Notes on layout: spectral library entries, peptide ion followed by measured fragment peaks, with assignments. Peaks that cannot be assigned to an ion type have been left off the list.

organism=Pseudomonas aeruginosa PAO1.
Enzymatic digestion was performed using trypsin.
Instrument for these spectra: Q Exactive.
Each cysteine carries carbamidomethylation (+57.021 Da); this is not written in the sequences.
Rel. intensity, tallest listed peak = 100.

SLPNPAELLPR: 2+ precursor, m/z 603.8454
173.128 42 a2
175.119 6 y1
272.171 9 y2
398.240 27 y7++
498.340 13 y4
627.380 14 y5
698.416 14 y6
795.468 100 y7
1006.567 39 y9
Reliability: 0.99

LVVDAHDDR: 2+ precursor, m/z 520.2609
175.119 22 y1
185.164 100 a2
213.159 53 b2
290.145 39 y2
307.136 11 y5++
414.185 10 y7++
414.684 10 y7++ iso1
463.723 12 y8++
542.229 12 y4
613.264 69 y5
728.292 58 y6
827.365 82 y7
Reliability: 0.99

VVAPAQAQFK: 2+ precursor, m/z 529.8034
169.097 18 internal AP
171.113 2 internal VA
171.149 100 a2
199.144 99 b2
200.103 12 internal AQ
240.135 4 internal APA
270.182 11 b3
271.140 4 internal AQA
276.171 2 y2-H2O
294.181 11 y2
297.156 23 internal PAQ
328.162 4 internal QAQ
347.171 3 internal AQF
368.193 17 internal APAQ
386.703 2 y7-NH3++
395.216 69 y7++
399.201 3 internal AQAQ
404.230 5 y3-H2O
405.213 8 y3-NH3
422.241 11 y3
430.734 8 y8++
475.228 2 internal QAQF
493.277 25 y4
496.252 13 internal PAQAQ
604.308 10 y5-NH3
621.335 21 y5
643.318 7 internal PAQAQF
675.349 1 y6-NH3
692.372 42 y6
772.401 3 y7-NH3
789.425 65 y7
860.461 48 y8
959.534 3 y9
Reliability: 0.99

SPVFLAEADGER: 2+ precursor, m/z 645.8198
157.097 37 a2
169.133 21 internal PV-CO
175.118 21 y1
185.092 52 b2
197.128 16 internal PV
201.086 3 internal AE
219.149 5 internal VF-CO
233.166 3 internal FL-CO
247.143 5 internal VF
261.159 5 internal FL
266.149 23 b3-H2O
284.160 56 b3
344.156 4 y3-NH3
344.196 15 internal PVF
361.182 72 y3
403.231 18 a4
413.216 3 b4-H2O
431.229 26 b4
476.212 4 y4
516.315 3 a5
544.314 4 b5
547.243 28 y5
676.286 27 y6
747.324 100 y7
860.407 73 y8
1007.476 85 y9
1106.544 27 y10
Reliability: 0.99

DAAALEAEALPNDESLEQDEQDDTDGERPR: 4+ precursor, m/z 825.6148
157.134 5 internal AL-CO
159.076 32 a2
173.092 4 internal EA-CO
175.119 5 y1
184.107 4 internal PN-CO
185.128 5 internal AL
187.071 51 b2
201.087 27 internal EA
212.103 29 internal PN
240.097 4 b3-H2O
243.133 13 internal LE
258.108 63 b3
272.124 21 internal AEA
272.172 14 y2
307.672 18 y5++
314.171 6 internal ALE
327.130 26 internal PND
329.145 49 b4
385.209 11 internal AALE
401.167 6 internal EAEA
415.708 6 y7++
428.269 4 y3
442.230 18 b5
456.174 14 internal PNDE
473.222 4 y8++
543.201 4 internal PNDES
571.272 17 b6
597.307 13 y5-NH3
614.337 57 y5
642.305 20 b7
650.276 5 y11-H2O++
659.286 19 y11++
716.798 15 y12++
771.347 25 b8
780.828 19 y13++
782.328 33 y20+++
830.406 19 y7
836.342 13 y14-H2O++
842.390 20 b9
845.345 26 y14++
901.885 14 y15++
928.408 6 y8-NH3
945.412 48 y16++
1009.938 24 y17++
1058.432 5 y18-H2O++
1067.441 21 y18++
1115.953 12 y19-NH3++
1124.458 26 y19++
1163.988 6 y20-H2O++
1164.471 22 y20-NH3++
1172.991 100 y20++
1317.561 6 y11
Reliability: 0.99